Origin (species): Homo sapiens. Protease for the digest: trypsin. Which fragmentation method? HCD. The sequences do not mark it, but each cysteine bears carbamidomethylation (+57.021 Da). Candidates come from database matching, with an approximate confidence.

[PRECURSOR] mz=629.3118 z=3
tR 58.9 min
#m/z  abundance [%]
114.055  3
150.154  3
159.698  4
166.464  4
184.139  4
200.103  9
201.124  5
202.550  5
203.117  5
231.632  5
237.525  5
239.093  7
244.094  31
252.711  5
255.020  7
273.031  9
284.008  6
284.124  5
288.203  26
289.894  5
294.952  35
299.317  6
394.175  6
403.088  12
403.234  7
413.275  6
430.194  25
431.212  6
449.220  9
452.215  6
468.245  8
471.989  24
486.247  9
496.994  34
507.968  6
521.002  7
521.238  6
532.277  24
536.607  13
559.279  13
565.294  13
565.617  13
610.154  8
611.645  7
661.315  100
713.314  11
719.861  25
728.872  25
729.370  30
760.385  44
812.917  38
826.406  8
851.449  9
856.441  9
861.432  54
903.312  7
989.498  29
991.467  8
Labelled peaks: 288.203 [y2 +LR], 403.234 [y3 +D], 532.277 [y4 +E], 661.315 [y5 +Q(deam)], 760.385 [y6 +V], 861.432 [y7 +T], 431.212 [y7++], 989.498 [y8 +Q], 728.872 [y13++], 812.917 [y15++ +PA], 856.441 [y16++ +S], 430.194 [b5], 713.314 [b8 +PAD], 826.406 [b9 +I], 486.247 [y8-H2O++], 719.861 [y13-H2O++], 244.094 [b3-H2O], 200.103 [internal AQ], 201.124 [internal TV], 284.124 [internal PAD], 452.215 [internal PAPAD], 468.245 [internal PADIA], 729.370 [y13++ isotope]
Plausible peptides:
1. SSSPAPADIAQTVQ(deam)EDLR (prob. 99%)
Modified residues: deamidation on Q14 | Error: +3.7 ppm | Matched intensity: 63% | Bond coverage: 12 of 17 | Organism: Homo sapiens